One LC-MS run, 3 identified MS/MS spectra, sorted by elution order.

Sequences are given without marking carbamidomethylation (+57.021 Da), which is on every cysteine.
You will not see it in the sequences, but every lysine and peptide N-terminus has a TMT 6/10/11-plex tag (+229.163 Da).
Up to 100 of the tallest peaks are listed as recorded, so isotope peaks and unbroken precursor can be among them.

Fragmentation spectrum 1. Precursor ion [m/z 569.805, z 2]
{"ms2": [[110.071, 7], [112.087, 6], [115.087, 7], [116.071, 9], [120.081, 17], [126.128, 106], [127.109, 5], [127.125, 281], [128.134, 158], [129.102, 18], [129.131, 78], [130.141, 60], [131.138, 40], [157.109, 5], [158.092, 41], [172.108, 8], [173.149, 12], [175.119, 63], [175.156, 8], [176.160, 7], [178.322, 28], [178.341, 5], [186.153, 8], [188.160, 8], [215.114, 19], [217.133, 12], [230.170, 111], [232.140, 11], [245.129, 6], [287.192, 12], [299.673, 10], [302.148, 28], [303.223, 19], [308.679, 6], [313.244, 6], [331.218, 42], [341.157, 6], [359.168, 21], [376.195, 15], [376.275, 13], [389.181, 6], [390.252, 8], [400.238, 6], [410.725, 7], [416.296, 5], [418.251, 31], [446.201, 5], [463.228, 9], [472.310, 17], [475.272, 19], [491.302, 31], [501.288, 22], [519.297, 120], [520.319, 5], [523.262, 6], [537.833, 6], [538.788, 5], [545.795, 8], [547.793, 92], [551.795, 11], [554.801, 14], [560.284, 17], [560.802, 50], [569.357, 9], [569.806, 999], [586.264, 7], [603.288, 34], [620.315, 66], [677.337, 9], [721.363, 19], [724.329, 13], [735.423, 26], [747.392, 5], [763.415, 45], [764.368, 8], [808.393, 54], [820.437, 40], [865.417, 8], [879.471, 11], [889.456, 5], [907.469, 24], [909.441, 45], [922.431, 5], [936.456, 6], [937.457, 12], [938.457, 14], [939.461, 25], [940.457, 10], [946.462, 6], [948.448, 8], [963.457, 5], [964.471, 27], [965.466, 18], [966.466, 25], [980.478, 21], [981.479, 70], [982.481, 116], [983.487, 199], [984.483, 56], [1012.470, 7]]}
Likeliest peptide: TSTPFGSGR
Reliability: 99%
Interpreted peaks: 112.087 = imm R-NH3; 120.081 = imm F; 126.128 = reporter ion; 127.125 = reporter ion; 128.134 = reporter ion; 129.131 = reporter ion; 130.141 = reporter ion; 131.138 = reporter ion; 157.109 = y1-H2O; 158.092 = y1-NH3; 175.119 = y1; 215.114 = y2-NH3; 217.133 = int. PF-CO; 230.170 = intact tag; 232.140 = y2; 245.129 = int. PF; 302.148 = y3-NH3; 303.223 = a1; 331.218 = b1; 359.168 = y4-NH3; 376.195 = y4; 389.181 = int. PFGS; 390.252 = a2; 400.238 = b2-H2O; 418.251 = b2; 446.201 = int. PFGSG; 491.302 = a3; 501.288 = b3-H2O; 519.297 = b3; 523.262 = y5; 560.802 = prec-H2O^2; 569.806 = prec^2; 603.288 = y6-NH3; 620.315 = y6; 721.363 = y7; 735.423 = a5; 763.415 = b5; 808.393 = y8; 820.437 = b6; 879.471 = a7; 889.456 = b7-H2O; 907.469 = b7

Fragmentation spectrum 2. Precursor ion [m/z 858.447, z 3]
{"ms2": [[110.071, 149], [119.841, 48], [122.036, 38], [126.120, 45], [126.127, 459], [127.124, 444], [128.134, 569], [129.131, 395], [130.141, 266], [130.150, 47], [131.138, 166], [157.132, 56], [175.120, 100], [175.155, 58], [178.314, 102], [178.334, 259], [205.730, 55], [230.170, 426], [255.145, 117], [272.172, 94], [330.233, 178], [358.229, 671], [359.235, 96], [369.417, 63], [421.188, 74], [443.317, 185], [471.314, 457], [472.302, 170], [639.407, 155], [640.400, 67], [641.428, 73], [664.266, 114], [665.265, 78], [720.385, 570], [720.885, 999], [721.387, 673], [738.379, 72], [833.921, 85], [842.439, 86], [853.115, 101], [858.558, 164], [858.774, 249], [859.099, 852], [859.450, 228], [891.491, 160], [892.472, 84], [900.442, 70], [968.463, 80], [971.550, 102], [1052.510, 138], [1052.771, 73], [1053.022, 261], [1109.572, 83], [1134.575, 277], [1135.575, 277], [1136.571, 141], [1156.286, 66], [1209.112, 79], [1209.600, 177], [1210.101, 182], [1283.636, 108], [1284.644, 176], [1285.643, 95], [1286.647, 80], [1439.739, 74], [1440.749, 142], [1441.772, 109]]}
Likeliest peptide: QLPAHDQDPSKCHELSPR
Reliability: 90%
Interpreted peaks: 110.071 = imm H; 126.120 = reporter ion; 126.127 = reporter ion; 127.124 = reporter ion; 128.134 = reporter ion; 129.131 = reporter ion; 130.141 = reporter ion; 131.138 = reporter ion; 175.120 = y1; 230.170 = intact tag; 255.145 = y2-NH3; 272.172 = y2; 330.233 = a1; 358.229 = b1; 359.235 = b1 M+1; 443.317 = a2; 471.314 = b2; 639.407 = b4; 664.266 = int. PAHDQD; 665.265 = int. PAHDQD M+1; 720.385 = y10^2; 891.491 = b6; 1134.575 = b8; 1135.575 = b8 M+1; 1136.571 = b8 M+2

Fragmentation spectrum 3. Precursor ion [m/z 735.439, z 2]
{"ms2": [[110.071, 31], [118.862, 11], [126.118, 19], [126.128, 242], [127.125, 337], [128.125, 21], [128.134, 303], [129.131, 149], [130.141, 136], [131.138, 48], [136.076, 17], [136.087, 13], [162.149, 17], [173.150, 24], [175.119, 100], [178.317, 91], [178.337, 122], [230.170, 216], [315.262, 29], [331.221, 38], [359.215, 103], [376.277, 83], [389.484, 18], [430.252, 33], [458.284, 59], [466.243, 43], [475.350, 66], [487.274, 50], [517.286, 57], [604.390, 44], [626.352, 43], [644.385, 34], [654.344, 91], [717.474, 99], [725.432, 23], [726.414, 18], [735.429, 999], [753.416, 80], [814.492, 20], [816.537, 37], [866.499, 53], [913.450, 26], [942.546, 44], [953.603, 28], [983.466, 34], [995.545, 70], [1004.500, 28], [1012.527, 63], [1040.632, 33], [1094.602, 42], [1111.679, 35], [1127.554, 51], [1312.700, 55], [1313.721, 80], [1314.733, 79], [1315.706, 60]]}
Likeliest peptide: EASHVLEVK
Reliability: 99%
Interpreted peaks: 110.071 = imm H; 126.118 = reporter ion; 126.128 = reporter ion; 127.125 = reporter ion; 128.125 = reporter ion; 128.134 = reporter ion; 129.131 = reporter ion; 130.141 = reporter ion; 131.138 = reporter ion; 230.170 = intact tag; 331.221 = a1; 359.215 = b1; 376.277 = y1; 430.252 = b2; 475.350 = y2; 517.286 = b3; 604.390 = y3; 626.352 = a4; 654.344 = b4; 717.474 = y4; 753.416 = b5; 816.537 = y5; 866.499 = b6; 953.603 = y6; 995.545 = b7; 1040.632 = y7; 1094.602 = b8; 1111.679 = y8

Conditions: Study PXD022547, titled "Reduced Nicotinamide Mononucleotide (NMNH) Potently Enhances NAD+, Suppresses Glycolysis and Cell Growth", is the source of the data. The sample was sourced from Homo sapiens. Sample details: material: cultured cells. enzyme=trypsin. Data were collected with HCD fragmentation on Orbitrap Fusion Lumos.